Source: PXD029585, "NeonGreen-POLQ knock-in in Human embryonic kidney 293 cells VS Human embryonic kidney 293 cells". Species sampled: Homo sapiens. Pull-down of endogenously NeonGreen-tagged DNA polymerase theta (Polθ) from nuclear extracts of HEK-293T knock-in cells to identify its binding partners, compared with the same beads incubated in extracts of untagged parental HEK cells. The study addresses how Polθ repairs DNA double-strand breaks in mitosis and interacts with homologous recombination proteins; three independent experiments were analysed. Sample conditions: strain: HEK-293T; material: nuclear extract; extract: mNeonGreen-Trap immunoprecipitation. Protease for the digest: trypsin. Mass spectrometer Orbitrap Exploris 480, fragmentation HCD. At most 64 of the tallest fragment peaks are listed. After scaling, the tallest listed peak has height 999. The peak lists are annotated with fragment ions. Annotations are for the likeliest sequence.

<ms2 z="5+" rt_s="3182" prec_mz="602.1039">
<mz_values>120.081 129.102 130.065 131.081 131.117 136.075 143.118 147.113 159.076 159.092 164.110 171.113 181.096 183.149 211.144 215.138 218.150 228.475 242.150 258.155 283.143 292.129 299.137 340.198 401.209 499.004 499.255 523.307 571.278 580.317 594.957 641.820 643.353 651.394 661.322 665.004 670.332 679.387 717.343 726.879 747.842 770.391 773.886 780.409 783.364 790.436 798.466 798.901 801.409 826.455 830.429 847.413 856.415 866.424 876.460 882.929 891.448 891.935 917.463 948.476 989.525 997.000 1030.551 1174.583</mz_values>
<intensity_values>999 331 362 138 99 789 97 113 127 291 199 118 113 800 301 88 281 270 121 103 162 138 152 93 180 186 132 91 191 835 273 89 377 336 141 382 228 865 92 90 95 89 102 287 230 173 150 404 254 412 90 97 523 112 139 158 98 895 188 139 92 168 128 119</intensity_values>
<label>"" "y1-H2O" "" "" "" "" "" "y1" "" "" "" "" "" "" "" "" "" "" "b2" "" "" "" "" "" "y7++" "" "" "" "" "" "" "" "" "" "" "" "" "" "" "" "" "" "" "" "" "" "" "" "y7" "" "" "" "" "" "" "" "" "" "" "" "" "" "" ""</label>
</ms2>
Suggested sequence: LQVTEHLPEKIESSLQEDEPENDAKK (about even, 60%) / anything else (about even, 40%)
Observed mass: 3005.483 Da